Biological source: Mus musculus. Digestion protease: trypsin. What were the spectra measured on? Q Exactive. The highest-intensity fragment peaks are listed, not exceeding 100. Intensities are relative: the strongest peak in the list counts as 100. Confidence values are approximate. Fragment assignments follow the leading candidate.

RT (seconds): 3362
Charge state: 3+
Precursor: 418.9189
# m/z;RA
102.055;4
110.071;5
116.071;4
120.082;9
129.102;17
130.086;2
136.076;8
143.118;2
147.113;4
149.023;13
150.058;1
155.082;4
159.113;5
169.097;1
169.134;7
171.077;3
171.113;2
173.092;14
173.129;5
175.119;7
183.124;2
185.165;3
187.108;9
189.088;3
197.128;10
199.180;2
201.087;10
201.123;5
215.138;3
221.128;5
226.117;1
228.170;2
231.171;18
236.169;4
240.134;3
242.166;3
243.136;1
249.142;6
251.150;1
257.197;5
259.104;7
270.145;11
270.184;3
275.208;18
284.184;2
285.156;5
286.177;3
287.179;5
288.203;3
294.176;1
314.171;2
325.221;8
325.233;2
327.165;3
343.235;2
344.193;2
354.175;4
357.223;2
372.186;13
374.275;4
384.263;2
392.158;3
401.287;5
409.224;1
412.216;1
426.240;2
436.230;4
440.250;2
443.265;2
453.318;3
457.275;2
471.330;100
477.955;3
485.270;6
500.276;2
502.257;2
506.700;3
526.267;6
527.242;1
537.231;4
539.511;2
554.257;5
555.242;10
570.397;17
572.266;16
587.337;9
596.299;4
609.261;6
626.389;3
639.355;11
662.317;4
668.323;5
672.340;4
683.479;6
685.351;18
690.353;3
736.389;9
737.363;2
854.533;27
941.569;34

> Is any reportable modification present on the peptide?
No, nothing to report.

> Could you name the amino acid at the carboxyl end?
Lysine [K].

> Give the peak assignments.
y(1): 147.113
y(2): 275.208
y(3): 374.275
y(4): 471.330
y(4)^2: 236.169
y(5): 570.397
y(6): 683.479
y(9): 941.569
b(2): 201.087
b(3): 314.171
b(6): 572.266
b(7): 685.351
y(1)-H2O: 129.102
y(1)-NH3: 130.086
y(2)-H2O: 257.197
y(4)-H2O: 453.318
b(6)-H2O: 554.257
b(6)-NH3: 555.242
b(7)-NH3: 668.323
a(2): 173.092
a(3): 286.177
internal VP-CO: 169.134
internal LS-CO: 173.129
internal VP: 197.128
internal LS: 201.123
internal EL-CO: 215.138
internal VK: 228.170
internal EL: 243.136
internal SGN: 259.104
internal GNL: 285.156
internal PVK: 325.221
internal LSGN: 372.186
imm(E): 102.055

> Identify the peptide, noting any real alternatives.
* AELSGNLVPVKK (almost certain)

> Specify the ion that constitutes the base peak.
m/z 471.330 is due to y(4), that is, the last 4 residues (PVKK), charge 1+.

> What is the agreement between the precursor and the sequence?
Against the calculated m/z of 418.9187, the error is +0.4 ppm.